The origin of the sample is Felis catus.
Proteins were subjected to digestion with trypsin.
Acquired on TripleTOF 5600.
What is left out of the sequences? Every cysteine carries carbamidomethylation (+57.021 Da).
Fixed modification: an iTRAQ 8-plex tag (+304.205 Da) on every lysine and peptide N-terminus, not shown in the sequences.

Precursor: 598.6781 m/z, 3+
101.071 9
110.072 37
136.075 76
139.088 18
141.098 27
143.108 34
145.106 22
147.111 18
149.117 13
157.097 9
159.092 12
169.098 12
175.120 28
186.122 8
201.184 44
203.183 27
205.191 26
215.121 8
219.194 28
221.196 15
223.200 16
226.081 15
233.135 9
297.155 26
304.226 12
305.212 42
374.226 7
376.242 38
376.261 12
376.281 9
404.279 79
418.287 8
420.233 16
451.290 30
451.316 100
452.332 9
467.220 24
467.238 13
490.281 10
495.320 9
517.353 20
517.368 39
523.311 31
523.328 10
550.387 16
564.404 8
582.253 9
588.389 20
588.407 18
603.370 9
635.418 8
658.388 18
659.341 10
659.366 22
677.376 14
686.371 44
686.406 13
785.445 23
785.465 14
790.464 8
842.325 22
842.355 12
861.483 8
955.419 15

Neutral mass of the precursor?
By the relation M = (m/z − 1.00728) × 3, M is 1793.012 Da.

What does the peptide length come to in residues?
Residues: 10.

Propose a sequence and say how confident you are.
{"AFYVPAQYVK": "probable"}

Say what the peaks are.
451.316 = y(1)+ +K, 550.387 = y(2)+ +V, 376.242 = b(1)+ +A, 523.311 = b(2)+ +F, 686.371 = b(3)+ +Y, 785.445 = b(4)+ +V, 495.320 = a(2)+, 658.388 = a(3)+, 297.155 = int. PAQ, 101.071 = imm. Q, 136.075 = imm. Y, 305.212 = cleaved tag

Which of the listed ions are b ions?
b1, b2, b3 and b4.

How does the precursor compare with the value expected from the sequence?
m/z (calc) = 598.6852; error = -11.8 ppm.

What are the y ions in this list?
y1 and y2.

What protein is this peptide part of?
Rho GTPase activating protein 12 (ARHGAP12, A0ABI7Z8C5), residues 59 to 68.